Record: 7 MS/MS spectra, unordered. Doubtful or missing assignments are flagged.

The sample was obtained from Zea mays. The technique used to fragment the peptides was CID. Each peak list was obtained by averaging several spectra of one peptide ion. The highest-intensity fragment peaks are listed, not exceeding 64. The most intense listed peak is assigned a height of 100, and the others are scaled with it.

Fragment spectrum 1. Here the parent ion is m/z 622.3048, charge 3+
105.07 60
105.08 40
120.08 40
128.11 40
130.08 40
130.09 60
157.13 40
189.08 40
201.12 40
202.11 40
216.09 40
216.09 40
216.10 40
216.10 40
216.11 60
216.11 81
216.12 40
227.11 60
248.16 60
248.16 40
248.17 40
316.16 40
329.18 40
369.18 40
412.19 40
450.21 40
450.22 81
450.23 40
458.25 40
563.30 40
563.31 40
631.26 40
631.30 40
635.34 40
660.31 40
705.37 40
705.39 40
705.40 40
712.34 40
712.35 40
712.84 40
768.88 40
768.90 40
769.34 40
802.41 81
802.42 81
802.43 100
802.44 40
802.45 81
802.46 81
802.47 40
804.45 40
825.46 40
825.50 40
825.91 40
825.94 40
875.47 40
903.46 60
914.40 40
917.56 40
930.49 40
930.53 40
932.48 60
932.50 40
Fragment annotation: {"248.16": "y2", "450.22": "y4", "563.30": "y5", "705.37": "y7", "802.43": "y8", "903.46": "y9", "201.12": "b2", "130.09": "y1-NH3", "120.08": "Imm-F"}
First choice: VTPEAFDAMTPAAISDTK [0.90]

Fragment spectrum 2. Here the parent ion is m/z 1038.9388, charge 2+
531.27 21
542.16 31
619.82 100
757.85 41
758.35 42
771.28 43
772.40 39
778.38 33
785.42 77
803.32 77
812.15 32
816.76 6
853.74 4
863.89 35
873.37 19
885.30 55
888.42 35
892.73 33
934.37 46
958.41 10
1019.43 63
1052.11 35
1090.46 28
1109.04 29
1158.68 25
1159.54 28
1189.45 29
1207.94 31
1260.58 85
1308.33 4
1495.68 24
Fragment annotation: {"531.27": "y5", "888.42": "y8", "1159.54": "y11", "1260.58": "y12"}
First choice: YC(cam)DGSSFTGDVEEVDPATK [0.60]

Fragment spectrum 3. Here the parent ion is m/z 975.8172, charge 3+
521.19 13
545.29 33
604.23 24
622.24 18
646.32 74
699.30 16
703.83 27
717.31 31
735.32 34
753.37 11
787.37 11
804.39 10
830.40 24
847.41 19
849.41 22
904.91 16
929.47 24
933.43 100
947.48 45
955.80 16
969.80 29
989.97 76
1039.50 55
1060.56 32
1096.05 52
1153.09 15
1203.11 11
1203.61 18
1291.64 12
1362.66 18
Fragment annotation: {"545.29": "y5", "1291.64": "y12", "646.32": "y12(2+)", "703.83": "y13(2+)", "753.37": "y14(2+)", "847.41": "y16(2+)", "904.91": "y17(2+)", "933.43": "y18(2+)", "989.97": "y19(2+)", "1039.50": "y20(2+)", "1096.05": "y21(2+)", "1203.11": "y23(2+)", "521.19": "b5", "622.24": "b6", "735.32": "b7", "947.48": "b9", "1060.56": "b10", "604.23": "b6-H2O", "717.31": "b7-H2O", "830.40": "b8-H2O", "929.47": "b9-H2O", "969.80": "precursor-H2O(3+)", "1203.61": "y23(2+) M+1"}
First choice: TTGC(cam)TTLLVLGDSTVDPGNNNHLPTTAR [0.90]

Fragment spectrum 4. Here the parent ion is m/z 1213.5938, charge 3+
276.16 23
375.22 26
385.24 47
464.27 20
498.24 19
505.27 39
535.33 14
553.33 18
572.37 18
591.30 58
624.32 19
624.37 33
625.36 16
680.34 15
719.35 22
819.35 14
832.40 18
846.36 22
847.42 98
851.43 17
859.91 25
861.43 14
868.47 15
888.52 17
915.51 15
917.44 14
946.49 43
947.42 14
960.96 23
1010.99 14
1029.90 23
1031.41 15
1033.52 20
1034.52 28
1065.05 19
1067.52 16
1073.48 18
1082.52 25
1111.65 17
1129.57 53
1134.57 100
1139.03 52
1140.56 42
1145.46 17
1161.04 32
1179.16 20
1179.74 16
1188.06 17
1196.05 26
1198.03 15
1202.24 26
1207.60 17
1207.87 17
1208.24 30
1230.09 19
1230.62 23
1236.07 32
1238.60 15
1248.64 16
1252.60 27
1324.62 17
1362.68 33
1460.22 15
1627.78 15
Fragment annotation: {"276.16": "y2", "375.22": "y3", "591.30": "y5", "719.35": "y6", "847.42": "y7", "946.49": "y8", "1033.52": "y9", "1134.57": "y10", "624.32": "y11(2+)", "1362.68": "y12", "859.91": "y15(2+)", "1067.52": "y19(2+)", "1627.78": "y30(2+)", "385.24": "b4", "553.33": "b6", "624.37": "b7", "1129.57": "b11", "1230.62": "b12", "851.43": "y15-NH3(2+)", "1196.05": "y22-H2O(2+)", "464.27": "b5-H2O", "535.33": "b6-H2O", "1207.60": "precursor-H2O(3+)", "1207.87": "precursor-NH3(3+)", "625.36": "b7 M+1"}
First choice: VTLAPAANEYVTSTSNSN(deam)VENLDITSVQQSEVTR [0.40]; or VTLAPAANEYVTSTSN(deam)SNVENLDITSVQQSEVTR [0.35]; or VTLAPAANEYVTSTSNSNVEN(deam)LDITSVQQSEVTR [0.15]; or VTLAPAAN(deam)EYVTSTSNSNVENLDITSVQQSEVTR [0.05]
Too few site-determining ions to place the modification firmly.

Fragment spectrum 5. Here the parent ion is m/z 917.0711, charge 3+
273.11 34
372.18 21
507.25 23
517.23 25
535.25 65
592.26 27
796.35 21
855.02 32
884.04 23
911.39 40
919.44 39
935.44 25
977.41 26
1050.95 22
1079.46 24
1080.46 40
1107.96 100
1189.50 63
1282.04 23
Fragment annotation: {"935.44": "y7", "977.41": "y16(2+)", "1050.95": "y17(2+)", "1079.46": "y18(2+)", "1107.96": "y19(2+)", "1189.50": "y20(2+)", "1282.04": "y23(2+)", "855.02": "y23(3+)", "884.04": "y24(3+)", "372.18": "b5", "535.25": "b6", "592.26": "b7", "796.35": "b9", "517.23": "b6-H2O", "507.25": "a6", "911.39": "precursor-NH3(3+)", "273.11": "internal-SGGA"}
First choice: VSGGAYGGFC(cam)DFDTHSGVFSYLSYR [0.90]

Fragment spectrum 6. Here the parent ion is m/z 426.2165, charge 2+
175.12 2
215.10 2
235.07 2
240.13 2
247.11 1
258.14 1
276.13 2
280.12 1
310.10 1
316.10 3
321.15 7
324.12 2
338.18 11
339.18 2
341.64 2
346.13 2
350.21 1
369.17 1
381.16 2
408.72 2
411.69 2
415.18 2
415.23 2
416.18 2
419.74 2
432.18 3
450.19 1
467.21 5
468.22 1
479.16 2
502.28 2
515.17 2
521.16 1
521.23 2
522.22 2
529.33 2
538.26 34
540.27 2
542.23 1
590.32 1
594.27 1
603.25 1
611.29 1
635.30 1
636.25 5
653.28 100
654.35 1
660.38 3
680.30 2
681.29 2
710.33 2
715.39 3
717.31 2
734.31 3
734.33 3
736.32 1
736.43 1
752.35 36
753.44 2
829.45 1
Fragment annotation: {"175.12": "y1", "338.18": "y2", "467.21": "y3", "538.26": "y4", "653.28": "y5", "752.35": "y6", "321.15": "y2-NH3", "450.19": "y3-NH3", "521.23": "y4-NH3", "636.25": "y5-NH3", "734.33": "y6-H2O", "215.10": "internal-VD", "316.10": "internal-DAE", "415.18": "internal-VDAE", "479.16": "internal-DAEY", "339.18": "y2 M+1", "468.22": "y3 M+1"}
First choice: VVDAEYR [0.99]

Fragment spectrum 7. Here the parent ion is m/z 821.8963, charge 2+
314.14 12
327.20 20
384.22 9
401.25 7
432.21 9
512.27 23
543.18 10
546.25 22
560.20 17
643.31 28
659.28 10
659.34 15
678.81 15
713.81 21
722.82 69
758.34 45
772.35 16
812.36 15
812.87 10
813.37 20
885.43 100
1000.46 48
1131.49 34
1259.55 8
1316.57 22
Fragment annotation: {"432.21": "y4", "546.25": "y5", "659.34": "y6", "885.43": "y8", "1000.46": "y9", "1131.49": "y10", "1259.55": "y11", "1316.57": "y12", "722.82": "y13(2+)", "772.35": "y14(2+)", "327.20": "b3", "384.22": "b4", "512.27": "b5", "643.31": "b6", "758.34": "b7", "713.81": "y13-H2O(2+)", "812.87": "precursor-H2O(2+)", "813.37": "precursor-NH3(2+)", "314.14": "internal-QGQ"}
First choice: VVQGQMDPELNEAGR [0.99]